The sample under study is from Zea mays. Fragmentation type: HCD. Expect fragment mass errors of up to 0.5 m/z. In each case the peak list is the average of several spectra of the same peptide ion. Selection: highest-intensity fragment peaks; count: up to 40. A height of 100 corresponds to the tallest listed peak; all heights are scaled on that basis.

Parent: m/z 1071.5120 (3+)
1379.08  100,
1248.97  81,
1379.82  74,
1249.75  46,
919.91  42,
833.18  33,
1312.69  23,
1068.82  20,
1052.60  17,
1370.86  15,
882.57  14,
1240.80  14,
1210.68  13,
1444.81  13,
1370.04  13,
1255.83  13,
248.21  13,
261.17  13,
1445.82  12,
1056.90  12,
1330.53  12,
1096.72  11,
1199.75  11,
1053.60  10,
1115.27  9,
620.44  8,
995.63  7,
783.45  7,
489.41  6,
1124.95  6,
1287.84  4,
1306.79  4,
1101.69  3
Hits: {"EDLVPYPGDDRWPVEPHNTIMMMQITK": 0.99}
Calculated monoisotopic mass: 3211.5141 Da
Backbone bonds with an ion: 12 of 26
Residues the ladder does not order: E1-V4, P7-D10, R11-E15, P16-H17, Q24-I25, T26-K27
Fragment annotation:
248.21  y2
489.41  y4
620.44  y5
833.18  y21^3
882.57  y7
919.91  y23^3
995.63  y8
1056.90  y17^2
1096.72  y9
1101.69  b10
1210.68  y10
1248.97  y21^2
1330.53  y22^2
1379.08  y23^2
1444.81  y12
1445.82  y12 M+1